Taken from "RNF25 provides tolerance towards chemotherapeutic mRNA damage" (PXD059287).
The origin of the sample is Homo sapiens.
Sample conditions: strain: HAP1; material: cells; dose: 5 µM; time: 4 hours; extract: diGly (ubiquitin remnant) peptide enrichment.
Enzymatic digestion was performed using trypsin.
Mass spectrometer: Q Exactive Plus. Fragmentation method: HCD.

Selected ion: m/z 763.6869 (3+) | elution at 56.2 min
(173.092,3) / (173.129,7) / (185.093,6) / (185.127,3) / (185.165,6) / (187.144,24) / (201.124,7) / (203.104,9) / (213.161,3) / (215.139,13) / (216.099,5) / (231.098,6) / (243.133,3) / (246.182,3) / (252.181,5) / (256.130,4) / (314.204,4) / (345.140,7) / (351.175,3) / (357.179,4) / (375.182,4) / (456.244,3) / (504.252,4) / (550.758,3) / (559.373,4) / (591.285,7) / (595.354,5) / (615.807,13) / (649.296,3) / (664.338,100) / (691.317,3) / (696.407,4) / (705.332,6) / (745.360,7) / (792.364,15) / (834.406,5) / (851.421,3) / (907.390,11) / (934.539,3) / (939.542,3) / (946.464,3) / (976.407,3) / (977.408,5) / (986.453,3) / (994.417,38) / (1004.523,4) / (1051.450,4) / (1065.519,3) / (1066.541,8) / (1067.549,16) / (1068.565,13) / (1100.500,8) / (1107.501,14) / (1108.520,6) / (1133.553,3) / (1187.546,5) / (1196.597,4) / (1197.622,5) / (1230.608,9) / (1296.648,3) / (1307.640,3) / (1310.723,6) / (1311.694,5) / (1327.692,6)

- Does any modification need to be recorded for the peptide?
  Modifications to report: none.

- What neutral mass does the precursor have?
  Neutral mass = 3 × (m/z − 1.00728) = 2288.039 Da.

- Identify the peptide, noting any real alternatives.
  TTATVDTYESLLSDSNSNQSR 99%

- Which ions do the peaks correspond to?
  504.25 -> y4, 591.29 -> y5, 705.33 -> y6, 792.36 -> y7, 907.39 -> y8, 994.42 -> y9, 1107.50 -> y10, 1307.64 -> y12, 203.10 -> b2, 375.18 -> b4, 976.41 -> y9-H2O, 977.41 -> y9-NH3, 185.09 -> b2-H2O, 256.13 -> b3-H2O, 357.18 -> b4-H2O, 456.24 -> b5-H2O, 1051.45 -> b10-H2O